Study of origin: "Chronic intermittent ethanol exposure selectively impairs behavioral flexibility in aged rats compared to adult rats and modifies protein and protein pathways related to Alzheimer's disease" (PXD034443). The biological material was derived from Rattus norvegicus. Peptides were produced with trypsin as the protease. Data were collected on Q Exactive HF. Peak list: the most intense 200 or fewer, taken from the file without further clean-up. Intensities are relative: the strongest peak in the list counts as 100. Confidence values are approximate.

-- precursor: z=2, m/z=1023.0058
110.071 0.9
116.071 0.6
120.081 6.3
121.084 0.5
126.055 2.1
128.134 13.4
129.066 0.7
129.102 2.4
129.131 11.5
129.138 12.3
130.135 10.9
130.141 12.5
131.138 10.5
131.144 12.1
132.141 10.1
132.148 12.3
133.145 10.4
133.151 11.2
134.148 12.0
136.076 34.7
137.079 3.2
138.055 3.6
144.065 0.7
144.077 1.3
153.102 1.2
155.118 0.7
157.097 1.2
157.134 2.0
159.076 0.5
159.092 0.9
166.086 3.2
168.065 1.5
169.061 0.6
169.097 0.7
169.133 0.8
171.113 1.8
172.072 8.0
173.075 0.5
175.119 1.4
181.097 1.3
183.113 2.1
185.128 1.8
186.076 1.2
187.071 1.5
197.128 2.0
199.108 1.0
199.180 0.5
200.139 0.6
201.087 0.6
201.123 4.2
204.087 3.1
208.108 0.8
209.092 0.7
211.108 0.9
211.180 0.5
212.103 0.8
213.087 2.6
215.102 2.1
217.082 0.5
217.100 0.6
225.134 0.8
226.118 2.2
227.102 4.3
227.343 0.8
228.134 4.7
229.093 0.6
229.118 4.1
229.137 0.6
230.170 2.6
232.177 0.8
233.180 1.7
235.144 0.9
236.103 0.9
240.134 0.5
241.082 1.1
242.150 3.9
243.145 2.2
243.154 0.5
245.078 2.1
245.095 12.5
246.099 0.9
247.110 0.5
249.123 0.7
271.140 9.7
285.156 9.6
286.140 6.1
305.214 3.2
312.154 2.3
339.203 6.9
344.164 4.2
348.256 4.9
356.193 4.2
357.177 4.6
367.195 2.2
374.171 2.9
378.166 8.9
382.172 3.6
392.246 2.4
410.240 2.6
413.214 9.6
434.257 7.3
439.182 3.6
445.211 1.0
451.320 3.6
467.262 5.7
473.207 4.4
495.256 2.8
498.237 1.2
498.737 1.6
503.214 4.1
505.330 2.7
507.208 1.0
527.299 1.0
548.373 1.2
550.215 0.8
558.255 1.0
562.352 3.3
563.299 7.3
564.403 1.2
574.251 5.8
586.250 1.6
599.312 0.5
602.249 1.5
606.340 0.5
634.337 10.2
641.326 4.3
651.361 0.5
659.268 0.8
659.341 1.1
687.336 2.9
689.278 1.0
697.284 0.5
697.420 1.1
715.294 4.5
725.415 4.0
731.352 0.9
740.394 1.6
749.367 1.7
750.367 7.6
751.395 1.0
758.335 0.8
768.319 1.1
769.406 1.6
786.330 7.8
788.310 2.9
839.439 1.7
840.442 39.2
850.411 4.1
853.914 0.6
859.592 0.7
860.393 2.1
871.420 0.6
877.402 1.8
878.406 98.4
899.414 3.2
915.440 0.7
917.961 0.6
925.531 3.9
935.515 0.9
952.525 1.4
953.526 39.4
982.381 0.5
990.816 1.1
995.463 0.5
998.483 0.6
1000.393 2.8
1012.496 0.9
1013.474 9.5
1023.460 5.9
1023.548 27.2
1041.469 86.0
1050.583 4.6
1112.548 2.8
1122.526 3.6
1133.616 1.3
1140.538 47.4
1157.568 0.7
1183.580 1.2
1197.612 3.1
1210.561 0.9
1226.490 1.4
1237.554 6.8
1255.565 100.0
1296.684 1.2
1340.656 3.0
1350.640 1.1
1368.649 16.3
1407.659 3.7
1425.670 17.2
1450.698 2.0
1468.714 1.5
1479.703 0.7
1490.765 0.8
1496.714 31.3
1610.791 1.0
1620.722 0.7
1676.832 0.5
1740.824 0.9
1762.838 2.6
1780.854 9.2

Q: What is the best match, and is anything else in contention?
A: [TMTpro]-EEADEYVDIGALNGVF - 99%

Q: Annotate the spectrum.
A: 120.081 -> F immonium, 121.084 -> F immonium 13C, 128.134 -> reporter, 129.066 -> int(GA), 129.102 -> int(GV-CO), 129.131 -> reporter, 129.138 -> reporter, 130.135 -> reporter, 130.141 -> reporter, 131.138 -> reporter, 131.144 -> reporter, 132.141 -> reporter, 132.148 -> reporter, 133.145 -> reporter, 133.151 -> reporter, 134.148 -> reporter, 136.076 -> Y immonium, 137.079 -> Y immonium 13C, 144.077 -> int(NG-CO), 157.097 -> int(GV), 157.134 -> int(AL-CO), 159.076 -> int(AD-CO), 166.086 -> y1, 171.113 -> int(IG), 172.072 -> int(NG), 173.075 -> int(NG) 13C, 185.128 -> int(AL), 187.071 -> int(AD), 200.139 -> int(LN-CO), 201.087 -> int(EA), 201.123 -> int(DI-CO), 215.102 -> int(VD), 217.082 -> int(DE-CO), 228.134 -> int(LN), 229.118 -> int(DI), 229.137 -> int(LN) 13C, 242.150 -> int(IGA), 243.154 -> int(IGA) 13C, 245.078 -> int(DE), 271.140 -> int(NGV), 285.156 -> int(LNG), 286.140 -> int(DIG), 305.214 -> tag ion, 356.193 -> int(GALN), 357.177 -> int(DIGA), 378.166 -> int(YVD), 434.257 -> b1, 507.208 -> int(DEYV), 563.299 -> b2, 606.340 -> a3, 634.337 -> b3, 731.352 -> b4-H2O, 749.367 -> b4, 850.411 -> a5, 860.393 -> b5-H2O, 878.406 -> b5, 1013.474 -> a6, 1041.469 -> b6, 1112.548 -> a7, 1122.526 -> b7-H2O, 1140.538 -> b7, 1237.554 -> b8-H2O, 1255.565 -> b8, 1340.656 -> a9, 1350.640 -> b9-H2O, 1368.649 -> b9, 1407.659 -> b10-H2O, 1425.670 -> b10, 1468.714 -> a11, 1496.714 -> b11, 1762.838 -> b14-H2O, 1780.854 -> b14

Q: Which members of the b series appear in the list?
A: b1, b2, b3, b4, b5, b6, b7, b8, b9, b10, b11 and b14.

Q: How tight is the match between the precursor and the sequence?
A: By calculation the m/z is 1023.0054, which means an error of +0.4 ppm.

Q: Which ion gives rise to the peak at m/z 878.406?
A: The signal at m/z 878.406 corresponds to b5, namely the first 5 residues (EEADE), charge 1+.

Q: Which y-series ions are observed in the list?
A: y1.